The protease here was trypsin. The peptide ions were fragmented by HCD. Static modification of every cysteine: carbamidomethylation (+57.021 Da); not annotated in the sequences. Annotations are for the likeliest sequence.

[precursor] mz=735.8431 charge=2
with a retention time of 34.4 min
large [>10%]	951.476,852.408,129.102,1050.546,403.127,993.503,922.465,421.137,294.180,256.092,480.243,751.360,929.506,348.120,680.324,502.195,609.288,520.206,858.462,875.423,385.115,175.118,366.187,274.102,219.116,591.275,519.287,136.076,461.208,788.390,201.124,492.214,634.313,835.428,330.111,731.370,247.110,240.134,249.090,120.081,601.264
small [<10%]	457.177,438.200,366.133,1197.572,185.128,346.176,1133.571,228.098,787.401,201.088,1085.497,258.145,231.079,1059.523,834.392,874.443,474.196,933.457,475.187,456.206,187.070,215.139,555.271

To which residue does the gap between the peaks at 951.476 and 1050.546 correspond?
A residue mass of 99.068, that of valine (V), matches the observed gap of 99.070.

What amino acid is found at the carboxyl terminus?
F, phenylalanine.

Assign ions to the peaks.
294.180 is y2, 480.243 is y4, 609.288 is y5, 680.324 is y6, 751.360 is y7, 852.408 is y8, 951.476 is y9, 1050.546 is y10, 1197.572 is y11, 274.102 is b3, 421.137 is b4, 520.206 is b5, 591.275 is y5-H2O, 834.392 is y8-H2O, 933.457 is y9-H2O, 256.092 is b3-H2O, 403.127 is b4-H2O, 456.206 is b5-CH4SO, 502.195 is b5-H2O, 601.264 is b6-H2O, 492.214 is a5, 187.070 is int. EG, 201.088 is int. AE, 201.124 is int. VT, 219.116 is int. M(ox)V-CO, 231.079 is int. TM(ox)-H2O, 240.134 is int. EK-H2O, 247.110 is int. M(ox)V, 249.090 is int. TM(ox), 258.145 is int. EK, 346.176 is int. M(ox)VV, 120.081 is imm(F)

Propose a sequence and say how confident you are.
DGTM(ox)VVTAAEGEKF [confident]

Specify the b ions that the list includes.
b3, b4 and b5.

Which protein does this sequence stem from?
Uncharacterized protein (AWC38_SpisGene11388, A0A2B4S690), residues 128 to 141.

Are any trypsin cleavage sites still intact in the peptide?
1 skipped, after K13.

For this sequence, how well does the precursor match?
Error in ppm: +0.6 (calculated m/z 735.8427).